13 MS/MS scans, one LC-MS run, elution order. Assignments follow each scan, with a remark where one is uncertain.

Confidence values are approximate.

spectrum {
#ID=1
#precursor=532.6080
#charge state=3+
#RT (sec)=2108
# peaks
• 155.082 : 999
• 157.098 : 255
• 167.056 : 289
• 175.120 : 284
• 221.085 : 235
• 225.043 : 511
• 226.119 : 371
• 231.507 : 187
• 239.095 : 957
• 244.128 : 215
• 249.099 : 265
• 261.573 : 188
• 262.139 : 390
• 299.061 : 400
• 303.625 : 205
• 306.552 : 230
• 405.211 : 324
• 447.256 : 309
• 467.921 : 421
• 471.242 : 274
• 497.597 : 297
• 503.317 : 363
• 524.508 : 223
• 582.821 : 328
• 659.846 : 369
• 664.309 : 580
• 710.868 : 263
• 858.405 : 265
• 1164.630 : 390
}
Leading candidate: no reliable match
Observed mass: 1594.802 Da

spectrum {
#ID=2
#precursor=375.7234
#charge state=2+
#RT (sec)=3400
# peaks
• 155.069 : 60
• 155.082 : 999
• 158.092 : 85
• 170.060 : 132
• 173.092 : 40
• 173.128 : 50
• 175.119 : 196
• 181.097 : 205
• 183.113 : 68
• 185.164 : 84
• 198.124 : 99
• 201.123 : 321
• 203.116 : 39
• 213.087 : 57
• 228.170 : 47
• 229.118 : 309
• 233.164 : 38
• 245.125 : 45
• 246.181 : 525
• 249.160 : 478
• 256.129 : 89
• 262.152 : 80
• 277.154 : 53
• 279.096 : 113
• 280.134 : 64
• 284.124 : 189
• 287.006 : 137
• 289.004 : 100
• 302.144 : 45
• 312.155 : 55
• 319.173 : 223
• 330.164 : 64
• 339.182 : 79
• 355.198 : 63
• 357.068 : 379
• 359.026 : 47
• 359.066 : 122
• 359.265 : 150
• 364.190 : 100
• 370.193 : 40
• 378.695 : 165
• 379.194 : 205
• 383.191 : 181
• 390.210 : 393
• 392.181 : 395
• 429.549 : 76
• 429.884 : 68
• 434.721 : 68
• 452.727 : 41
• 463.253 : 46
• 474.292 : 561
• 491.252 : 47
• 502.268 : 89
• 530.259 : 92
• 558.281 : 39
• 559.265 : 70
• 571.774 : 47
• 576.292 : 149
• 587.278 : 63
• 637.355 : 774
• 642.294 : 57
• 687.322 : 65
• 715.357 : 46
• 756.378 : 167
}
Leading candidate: not identified
Observed mass: 749.432 Da

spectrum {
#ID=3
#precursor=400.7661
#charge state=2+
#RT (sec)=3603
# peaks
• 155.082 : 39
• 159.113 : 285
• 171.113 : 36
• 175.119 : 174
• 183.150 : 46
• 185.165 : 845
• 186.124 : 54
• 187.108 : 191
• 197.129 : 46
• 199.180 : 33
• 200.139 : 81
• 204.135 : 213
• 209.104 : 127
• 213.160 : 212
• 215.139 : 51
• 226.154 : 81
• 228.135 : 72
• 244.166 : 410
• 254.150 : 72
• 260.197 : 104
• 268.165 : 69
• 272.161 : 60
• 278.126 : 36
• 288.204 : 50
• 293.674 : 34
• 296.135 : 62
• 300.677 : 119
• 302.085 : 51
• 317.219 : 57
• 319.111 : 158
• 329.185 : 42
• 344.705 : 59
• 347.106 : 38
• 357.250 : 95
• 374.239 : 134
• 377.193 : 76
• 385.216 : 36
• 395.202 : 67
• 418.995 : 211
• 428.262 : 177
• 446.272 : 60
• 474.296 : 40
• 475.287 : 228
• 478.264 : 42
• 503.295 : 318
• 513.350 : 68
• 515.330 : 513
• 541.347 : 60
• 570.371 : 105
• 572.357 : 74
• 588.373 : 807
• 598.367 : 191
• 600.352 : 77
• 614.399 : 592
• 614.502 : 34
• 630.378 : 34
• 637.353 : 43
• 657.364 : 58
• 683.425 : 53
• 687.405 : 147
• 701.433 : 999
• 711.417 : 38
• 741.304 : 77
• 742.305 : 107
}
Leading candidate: VILTGIGK
Assignment confidence: 90%
Could also be: none close
Mass error: +1.1 ppm; Bond coverage: 5 of 7; Taxon: Aquifex aeolicus; Observed mass: 799.518 Da
Peak labels: 185.165 a2; 186.124 y2-H2O; 187.108 y2-NH3; 204.135 y2; 213.160 b2; 228.135 internal-GIG; 254.150 internal-LTG-H2O; 272.161 internal-LTG; 317.219 y3; 329.185 internal-TGIG; 374.239 y4; 475.287 y5; 588.373 y6

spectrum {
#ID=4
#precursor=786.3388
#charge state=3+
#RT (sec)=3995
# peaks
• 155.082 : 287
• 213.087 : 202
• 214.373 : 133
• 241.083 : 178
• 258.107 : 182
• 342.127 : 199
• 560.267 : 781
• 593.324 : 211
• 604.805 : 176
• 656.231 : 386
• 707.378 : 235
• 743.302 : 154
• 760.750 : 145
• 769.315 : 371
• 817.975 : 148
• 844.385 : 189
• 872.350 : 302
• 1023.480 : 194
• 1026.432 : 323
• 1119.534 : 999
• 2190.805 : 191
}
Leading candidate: no reliable match
Observed mass: 2355.995 Da

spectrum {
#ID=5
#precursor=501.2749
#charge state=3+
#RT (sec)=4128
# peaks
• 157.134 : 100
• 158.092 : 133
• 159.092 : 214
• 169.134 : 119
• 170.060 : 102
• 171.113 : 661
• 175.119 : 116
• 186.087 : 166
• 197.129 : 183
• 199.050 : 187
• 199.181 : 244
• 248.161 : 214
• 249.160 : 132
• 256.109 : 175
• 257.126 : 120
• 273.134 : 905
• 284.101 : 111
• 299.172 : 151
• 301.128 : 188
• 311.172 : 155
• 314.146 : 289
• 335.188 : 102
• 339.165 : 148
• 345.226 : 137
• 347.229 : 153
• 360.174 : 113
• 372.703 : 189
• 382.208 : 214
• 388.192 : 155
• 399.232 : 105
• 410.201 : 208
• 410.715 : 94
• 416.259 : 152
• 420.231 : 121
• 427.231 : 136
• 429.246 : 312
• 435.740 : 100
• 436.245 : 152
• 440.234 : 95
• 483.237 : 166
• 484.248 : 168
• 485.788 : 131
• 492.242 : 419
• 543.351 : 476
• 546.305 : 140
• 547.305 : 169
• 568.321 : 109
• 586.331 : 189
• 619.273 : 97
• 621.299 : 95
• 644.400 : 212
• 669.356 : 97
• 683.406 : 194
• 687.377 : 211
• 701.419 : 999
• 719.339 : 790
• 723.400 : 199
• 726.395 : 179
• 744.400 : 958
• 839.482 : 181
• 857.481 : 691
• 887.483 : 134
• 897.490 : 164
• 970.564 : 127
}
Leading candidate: unassigned
Observed mass: 1500.803 Da

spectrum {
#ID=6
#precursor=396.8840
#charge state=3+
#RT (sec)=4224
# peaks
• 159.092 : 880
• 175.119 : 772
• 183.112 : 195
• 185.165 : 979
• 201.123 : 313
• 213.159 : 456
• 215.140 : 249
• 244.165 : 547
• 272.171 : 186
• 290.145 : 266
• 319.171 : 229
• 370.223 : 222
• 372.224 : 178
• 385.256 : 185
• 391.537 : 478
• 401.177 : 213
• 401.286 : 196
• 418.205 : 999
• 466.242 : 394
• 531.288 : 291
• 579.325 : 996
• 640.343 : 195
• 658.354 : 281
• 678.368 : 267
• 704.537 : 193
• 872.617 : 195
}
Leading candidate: KITEWLQDR
Assignment confidence: 90%
Could also be: none close
Mass error: +0.3 ppm; Bond coverage: 4 of 8; Taxon: Aquifex aeolicus; Observed mass: 1187.630 Da
Peak labels: 159.092 immonium W; 175.119 y1; 290.145 y2; 401.177 y3-NH3; 418.205 y3; 531.288 y4; 640.343 b5-H2O; 658.354 b5

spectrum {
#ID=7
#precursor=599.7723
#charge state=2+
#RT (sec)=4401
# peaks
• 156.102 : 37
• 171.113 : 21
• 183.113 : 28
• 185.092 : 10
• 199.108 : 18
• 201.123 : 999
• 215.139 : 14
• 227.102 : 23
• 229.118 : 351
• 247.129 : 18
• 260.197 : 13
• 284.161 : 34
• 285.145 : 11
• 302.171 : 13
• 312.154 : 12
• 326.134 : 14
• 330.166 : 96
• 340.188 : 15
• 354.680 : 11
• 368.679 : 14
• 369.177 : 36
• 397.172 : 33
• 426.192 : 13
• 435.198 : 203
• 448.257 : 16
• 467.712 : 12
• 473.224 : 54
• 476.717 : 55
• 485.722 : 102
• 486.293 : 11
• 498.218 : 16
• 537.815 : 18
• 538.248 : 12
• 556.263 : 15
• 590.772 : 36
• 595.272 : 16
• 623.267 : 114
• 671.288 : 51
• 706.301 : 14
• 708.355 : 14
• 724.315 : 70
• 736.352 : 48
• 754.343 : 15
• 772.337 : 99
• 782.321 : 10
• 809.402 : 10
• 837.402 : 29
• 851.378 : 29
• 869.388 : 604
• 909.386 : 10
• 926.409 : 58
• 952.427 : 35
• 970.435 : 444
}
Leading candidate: no reliable match
Observed mass: 1197.530 Da

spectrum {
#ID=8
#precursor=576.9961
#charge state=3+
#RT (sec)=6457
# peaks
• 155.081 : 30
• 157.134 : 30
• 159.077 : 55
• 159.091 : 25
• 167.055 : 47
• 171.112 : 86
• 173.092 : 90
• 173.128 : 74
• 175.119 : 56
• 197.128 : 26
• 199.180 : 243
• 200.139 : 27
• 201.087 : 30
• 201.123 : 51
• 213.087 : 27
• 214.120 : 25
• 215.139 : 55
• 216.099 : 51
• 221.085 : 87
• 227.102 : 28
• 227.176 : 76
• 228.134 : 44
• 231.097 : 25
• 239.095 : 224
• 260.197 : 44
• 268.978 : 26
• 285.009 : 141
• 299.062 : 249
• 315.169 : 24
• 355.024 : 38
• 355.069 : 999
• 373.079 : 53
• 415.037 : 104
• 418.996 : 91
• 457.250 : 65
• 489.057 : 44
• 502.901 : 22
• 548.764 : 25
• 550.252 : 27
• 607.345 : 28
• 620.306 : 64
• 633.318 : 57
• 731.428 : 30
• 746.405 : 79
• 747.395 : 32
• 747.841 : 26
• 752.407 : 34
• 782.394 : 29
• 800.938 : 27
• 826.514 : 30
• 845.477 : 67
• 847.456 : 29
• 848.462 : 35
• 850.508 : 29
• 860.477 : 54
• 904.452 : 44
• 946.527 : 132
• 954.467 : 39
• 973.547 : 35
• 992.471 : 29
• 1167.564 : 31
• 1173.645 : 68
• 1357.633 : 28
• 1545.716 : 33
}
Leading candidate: LLETVNLTVLDDQKK
Assignment confidence: 90%
Could also be: none close
Mass error: -0.3 ppm; Bond coverage: 6 of 14; Taxon: Aquifex aeolicus; Observed mass: 1727.966 Da
Peak labels: 199.180 a2; 227.176 b2; 633.318 y5; 746.405 y6; 845.477 y7; 946.527 y8; 1173.645 y10

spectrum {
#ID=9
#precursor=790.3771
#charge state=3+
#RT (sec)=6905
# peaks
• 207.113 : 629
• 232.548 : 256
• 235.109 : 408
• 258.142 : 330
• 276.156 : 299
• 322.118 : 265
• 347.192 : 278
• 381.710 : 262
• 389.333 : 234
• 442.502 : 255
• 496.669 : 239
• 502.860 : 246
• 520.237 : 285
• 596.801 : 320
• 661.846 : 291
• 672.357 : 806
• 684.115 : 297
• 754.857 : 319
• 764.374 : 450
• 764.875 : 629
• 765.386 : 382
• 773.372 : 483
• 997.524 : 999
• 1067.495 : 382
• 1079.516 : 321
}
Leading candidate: unassigned
Observed mass: 2368.109 Da

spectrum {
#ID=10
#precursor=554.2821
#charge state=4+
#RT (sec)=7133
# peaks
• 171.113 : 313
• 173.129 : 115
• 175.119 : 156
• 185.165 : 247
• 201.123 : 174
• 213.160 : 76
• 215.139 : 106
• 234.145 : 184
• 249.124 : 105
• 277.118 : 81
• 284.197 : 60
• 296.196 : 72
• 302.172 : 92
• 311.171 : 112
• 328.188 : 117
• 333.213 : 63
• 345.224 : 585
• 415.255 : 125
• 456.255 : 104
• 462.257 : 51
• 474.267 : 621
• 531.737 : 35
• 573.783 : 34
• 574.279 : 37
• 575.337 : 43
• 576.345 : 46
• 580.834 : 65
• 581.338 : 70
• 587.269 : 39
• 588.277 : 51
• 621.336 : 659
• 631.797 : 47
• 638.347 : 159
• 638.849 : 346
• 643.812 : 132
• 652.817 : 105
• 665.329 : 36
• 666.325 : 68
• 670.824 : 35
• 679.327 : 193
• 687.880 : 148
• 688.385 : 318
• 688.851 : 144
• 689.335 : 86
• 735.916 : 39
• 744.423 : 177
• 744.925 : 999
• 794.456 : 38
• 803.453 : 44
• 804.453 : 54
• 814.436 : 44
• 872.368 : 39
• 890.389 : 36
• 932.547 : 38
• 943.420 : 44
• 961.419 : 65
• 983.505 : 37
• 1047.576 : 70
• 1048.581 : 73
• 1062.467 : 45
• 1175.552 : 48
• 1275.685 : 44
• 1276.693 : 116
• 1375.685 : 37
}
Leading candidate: not identified
Observed mass: 2213.099 Da
Seems to contain ions of: AVLVDIDKEVIEVSK, 3+, precursor 552.99. Ions: 171.113 b2; 234.145 y2; 284.197 b3; 333.213 y3; 462.257 y4; 575.337 y5; 803.453 y7

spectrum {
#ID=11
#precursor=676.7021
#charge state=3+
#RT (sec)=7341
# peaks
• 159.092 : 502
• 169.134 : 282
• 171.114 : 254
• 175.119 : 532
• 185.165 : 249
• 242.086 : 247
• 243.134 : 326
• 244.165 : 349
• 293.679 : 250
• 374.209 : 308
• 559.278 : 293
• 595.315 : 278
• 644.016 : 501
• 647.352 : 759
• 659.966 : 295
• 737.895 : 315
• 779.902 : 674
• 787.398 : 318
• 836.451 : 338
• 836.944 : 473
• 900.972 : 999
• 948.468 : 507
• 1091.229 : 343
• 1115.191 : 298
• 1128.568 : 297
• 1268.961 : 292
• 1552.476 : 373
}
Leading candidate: unknown
Observed mass: 2027.084 Da

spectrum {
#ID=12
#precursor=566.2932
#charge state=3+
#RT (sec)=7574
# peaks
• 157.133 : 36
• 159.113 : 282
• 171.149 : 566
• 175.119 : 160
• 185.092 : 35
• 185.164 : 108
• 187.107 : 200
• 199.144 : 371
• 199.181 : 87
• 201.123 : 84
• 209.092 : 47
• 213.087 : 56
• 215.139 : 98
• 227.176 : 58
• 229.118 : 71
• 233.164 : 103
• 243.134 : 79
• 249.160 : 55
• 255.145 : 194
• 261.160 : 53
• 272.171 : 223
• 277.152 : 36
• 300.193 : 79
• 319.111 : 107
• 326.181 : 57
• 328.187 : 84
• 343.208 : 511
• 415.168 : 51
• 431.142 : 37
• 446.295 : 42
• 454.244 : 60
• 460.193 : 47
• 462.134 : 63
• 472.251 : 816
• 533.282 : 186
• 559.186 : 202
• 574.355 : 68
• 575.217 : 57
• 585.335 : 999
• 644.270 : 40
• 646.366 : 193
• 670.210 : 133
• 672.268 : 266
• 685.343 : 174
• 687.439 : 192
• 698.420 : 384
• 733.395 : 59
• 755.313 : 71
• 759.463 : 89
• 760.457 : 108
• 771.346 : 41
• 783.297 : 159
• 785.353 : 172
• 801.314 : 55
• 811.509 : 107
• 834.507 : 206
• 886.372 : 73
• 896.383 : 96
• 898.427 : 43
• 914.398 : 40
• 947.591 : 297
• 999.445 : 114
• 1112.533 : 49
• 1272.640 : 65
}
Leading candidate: no reliable match
Observed mass: 1695.858 Da

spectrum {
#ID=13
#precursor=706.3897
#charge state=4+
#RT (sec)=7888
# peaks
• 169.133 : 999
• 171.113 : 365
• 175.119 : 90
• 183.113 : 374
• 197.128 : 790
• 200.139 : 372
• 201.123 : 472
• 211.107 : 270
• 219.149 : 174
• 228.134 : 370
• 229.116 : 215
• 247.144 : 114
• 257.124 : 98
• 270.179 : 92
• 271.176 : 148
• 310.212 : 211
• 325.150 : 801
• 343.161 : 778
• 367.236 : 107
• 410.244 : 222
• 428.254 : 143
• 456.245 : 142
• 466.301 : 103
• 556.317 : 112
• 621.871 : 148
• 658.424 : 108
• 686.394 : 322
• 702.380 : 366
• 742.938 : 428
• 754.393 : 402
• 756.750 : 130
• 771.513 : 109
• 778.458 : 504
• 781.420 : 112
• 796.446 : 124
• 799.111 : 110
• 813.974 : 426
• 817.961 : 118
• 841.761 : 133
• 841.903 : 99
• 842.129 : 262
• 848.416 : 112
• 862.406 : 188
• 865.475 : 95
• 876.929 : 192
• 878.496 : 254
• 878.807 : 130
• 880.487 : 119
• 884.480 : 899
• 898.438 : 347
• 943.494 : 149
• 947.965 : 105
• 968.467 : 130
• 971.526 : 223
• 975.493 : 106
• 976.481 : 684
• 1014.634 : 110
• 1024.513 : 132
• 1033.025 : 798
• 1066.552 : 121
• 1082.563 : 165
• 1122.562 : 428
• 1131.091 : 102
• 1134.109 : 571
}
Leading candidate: no confident match
Observed mass: 2821.530 Da

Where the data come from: Source organism: Aquifex aeolicus. Cells lysed, total soluble and membrane proteins solubilised in 5% SDS, trypsin digested on S-Trap micro columns; nano-LC C18 (EASY-spray) on Q Exactive Plus, top-10 data-dependent acquisition, Proteome Discoverer/Sequest search. Conditions of this sample: strain: VF5; material: cells; medium: SME mineral medium with H2/CO2 and thiosulfate; time: late exponential phase; extract: soluble fraction. Cleaved with trypsin. Acquired with HCD fragmentation.